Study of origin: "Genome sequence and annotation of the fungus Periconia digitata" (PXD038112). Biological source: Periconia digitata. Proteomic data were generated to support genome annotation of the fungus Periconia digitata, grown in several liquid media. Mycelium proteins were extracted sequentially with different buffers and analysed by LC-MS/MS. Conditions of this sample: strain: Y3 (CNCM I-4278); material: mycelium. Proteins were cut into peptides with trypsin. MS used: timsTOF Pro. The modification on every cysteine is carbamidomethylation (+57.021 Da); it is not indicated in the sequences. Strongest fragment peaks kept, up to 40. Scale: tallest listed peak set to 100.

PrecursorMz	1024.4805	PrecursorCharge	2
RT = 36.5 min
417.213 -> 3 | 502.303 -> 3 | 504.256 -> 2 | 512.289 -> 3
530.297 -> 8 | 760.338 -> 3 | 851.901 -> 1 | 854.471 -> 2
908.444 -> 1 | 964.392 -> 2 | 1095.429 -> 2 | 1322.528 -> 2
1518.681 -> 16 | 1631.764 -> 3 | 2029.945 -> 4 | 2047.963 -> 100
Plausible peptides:
  MTLALPVGAVMNCADNSGAR | 90%
PTMs: only the fixed ones
Molecular formula: C83H142N26O28S3
Calculated monoisotopic mass: 2046.9649 Da
Error: -9.0 ppm
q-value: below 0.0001
Protein match: 60S ribosomal protein L23 (PDIGIT_LOCUS8058, A0A9W4XKI4)
Location: 15-34
Stretches of unproven order: M1-T2, P6-A9, N12-D15, N16-R20
Matched peaks:
mz,ion
417.213,b4
502.303,a5
504.256,y5
512.289,b5-H2O
530.297,b5
851.901,y17 2+
854.471,b9
908.444,y18 2+
964.392,y9
1095.429,y10
1518.681,y15
1631.764,y16
2047.963,parent